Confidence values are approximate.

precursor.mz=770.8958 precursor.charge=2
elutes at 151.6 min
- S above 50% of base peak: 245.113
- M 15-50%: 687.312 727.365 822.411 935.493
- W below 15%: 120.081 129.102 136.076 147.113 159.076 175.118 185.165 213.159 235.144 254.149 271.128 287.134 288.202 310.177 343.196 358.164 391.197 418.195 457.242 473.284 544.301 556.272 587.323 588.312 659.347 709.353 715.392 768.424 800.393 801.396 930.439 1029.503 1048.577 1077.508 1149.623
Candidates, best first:
1. ASIAADPTLQSQLPE | 80%
2. something unlisted | 20%
Neutral mass: 1539.777 Da
Peak assignments: 159.08: b(2), 245.11: y(2), 254.15: b(3)-H2O, 343.20: b(4), 457.24: int LQSQ, 556.27: y(5)-NH3, 709.35: b(8)-H2O, 727.37: b(8)

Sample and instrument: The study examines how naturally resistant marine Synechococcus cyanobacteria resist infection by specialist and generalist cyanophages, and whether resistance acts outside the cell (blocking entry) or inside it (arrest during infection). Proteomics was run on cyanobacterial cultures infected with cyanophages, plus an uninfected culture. Experimental condition: organism: Synechococcus; treatment: cyanophage infection. Digestion enzyme: trypsin. MS instrument: Q Exactive | fragmentation: HCD.